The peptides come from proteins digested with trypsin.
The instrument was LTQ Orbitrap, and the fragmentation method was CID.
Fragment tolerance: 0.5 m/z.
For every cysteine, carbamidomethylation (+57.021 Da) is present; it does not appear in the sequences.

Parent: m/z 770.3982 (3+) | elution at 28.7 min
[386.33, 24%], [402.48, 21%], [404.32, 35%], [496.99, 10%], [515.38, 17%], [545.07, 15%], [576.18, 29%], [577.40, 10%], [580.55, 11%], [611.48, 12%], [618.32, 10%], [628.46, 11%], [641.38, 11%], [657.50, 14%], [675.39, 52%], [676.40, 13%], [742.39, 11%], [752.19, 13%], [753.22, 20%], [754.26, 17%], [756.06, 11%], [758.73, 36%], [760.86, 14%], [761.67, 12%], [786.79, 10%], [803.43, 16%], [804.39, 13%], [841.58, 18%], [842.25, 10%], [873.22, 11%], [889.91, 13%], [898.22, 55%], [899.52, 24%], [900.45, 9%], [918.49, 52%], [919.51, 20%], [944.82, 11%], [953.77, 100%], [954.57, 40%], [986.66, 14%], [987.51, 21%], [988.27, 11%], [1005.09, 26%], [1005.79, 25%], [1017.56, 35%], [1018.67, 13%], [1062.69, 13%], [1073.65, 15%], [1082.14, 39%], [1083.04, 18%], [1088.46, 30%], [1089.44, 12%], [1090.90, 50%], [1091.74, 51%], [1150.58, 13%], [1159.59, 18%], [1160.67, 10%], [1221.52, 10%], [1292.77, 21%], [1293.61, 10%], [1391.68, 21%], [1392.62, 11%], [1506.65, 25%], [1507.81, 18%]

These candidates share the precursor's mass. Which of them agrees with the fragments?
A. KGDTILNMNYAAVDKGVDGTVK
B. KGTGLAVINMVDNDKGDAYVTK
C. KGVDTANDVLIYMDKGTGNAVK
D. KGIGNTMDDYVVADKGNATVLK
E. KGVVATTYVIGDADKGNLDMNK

The answer is A, KGDTILNMNYAAVDKGVDGTVK. Matching b and y ions: 32 for A, 7 for B, 5 for C, 7 for D and 7 for E.

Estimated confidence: high
Annotation: y_8++ at 402.48; y_4+ at 404.32; b_5+ at 515.38; y_11++ at 545.07; y_12++ at 580.55; b_11++ at 611.48; y_6+ at 618.32; b_6+ at 628.46; y_7+ at 675.39; y_7+ isotope at 676.40; b_7+ at 742.39; y_8+ at 803.43; y_16++ at 841.58; y_17++ at 898.22; y_9+ at 918.49; y_9+ isotope at 919.51; b_18++ at 953.77; b_9+ at 987.51; y_19++ at 1005.09; y_10+ at 1017.56; y_10+ isotope at 1018.67; y_20++ at 1062.69; b_21++ at 1082.14; y_11+ at 1088.46; y_11+ isotope at 1089.44; y_21++ at 1090.90; b_10+ at 1150.58; y_12+ at 1159.59; y_12+ isotope at 1160.67; b_11+ at 1221.52; b_12+ at 1292.77; b_12+ isotope at 1293.61; b_13+ at 1391.68; b_13+ isotope at 1392.62; b_14+ at 1506.65; b_14+ isotope at 1507.81